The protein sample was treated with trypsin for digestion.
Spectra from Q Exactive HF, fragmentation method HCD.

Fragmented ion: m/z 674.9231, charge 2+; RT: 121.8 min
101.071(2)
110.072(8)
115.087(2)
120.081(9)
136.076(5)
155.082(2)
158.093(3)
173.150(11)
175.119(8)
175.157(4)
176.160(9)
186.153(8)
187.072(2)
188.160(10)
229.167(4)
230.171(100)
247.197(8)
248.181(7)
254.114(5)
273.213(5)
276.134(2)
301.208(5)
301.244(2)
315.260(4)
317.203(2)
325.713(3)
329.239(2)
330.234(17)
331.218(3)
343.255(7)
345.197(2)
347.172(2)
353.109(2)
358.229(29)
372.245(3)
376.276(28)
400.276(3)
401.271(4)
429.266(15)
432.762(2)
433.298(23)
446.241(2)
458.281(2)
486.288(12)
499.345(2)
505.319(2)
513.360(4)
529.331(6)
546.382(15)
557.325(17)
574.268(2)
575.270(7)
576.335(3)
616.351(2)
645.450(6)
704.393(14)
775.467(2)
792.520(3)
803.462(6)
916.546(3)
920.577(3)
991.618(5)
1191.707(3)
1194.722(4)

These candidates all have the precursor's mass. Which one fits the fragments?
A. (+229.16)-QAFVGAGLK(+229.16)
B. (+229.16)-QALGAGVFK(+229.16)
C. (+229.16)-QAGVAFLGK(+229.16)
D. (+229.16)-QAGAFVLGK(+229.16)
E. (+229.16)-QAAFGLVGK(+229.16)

The answer is D, (+229.16)-QAGAFVLGK(+229.16).

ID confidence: 99%
Ions assigned: [(101.071, "imm. Q"), (120.081, "imm. F"), (230.171, "cleaved tag"), (276.134, "internal GAF"), (330.234, "a1"), (347.172, "internal AGAF"), (358.229, "b1"), (376.276, "y1"), (401.271, "a2"), (429.266, "b2"), (433.298, "y2"), (486.288, "b3"), (529.331, "a4"), (546.382, "y3"), (557.325, "b4"), (645.450, "y4"), (704.393, "b5"), (775.467, "a6"), (792.520, "y5"), (803.462, "b6"), (916.546, "b7"), (920.577, "y7"), (991.618, "y8")]